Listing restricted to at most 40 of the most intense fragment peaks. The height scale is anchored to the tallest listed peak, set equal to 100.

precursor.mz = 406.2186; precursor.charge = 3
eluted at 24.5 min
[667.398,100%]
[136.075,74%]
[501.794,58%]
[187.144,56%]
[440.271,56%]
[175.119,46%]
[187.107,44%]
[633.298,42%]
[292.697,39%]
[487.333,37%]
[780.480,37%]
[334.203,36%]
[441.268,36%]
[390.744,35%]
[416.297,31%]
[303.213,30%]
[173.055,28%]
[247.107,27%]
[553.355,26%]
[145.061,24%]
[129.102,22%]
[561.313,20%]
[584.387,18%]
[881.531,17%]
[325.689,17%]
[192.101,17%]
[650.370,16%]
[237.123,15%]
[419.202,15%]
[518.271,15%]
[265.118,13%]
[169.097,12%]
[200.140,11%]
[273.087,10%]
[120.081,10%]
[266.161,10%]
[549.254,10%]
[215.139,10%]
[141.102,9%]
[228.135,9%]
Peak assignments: y1 at 175.119; y2 at 303.213; y3 at 440.271; y4 at 553.355; y5 at 667.398; y5(2+) at 334.203; y6 at 780.480; y6(2+) at 390.744; y7 at 881.531; y7(2+) at 441.268; b1 at 173.055; y5-17 at 650.370; y5-17(2+) at 325.689; a1 at 145.061; int TI-28 at 187.144; int IN-28 at 200.140; int TI at 215.139; int IN at 228.135; int YT-28 at 237.123; int YT-18 at 247.107; int YT at 265.118; int HK at 266.161; immonium Y at 136.075
Match: (+43.01)-EYTINIHKR
Confidence: 0.99
Mods: carbamylation on the N-terminus; Chemical formula: C53H85N17O16; Explained intensity: 64%; Bond coverage: 8 of 8; Protein's organism: Homo sapiens; Observed mass: 1215.634 Da

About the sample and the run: Organism of origin: Homo sapiens. Sample conditions: clinical group: histologically normal; time: fetal; material: testis; extract: basic reversed-phase peptide fractionation; method: basic reversed-phase fractionation, LTQ Orbitrap Elite; fraction: 23. Protein cleavage by trypsin. Fragmentation method: HCD.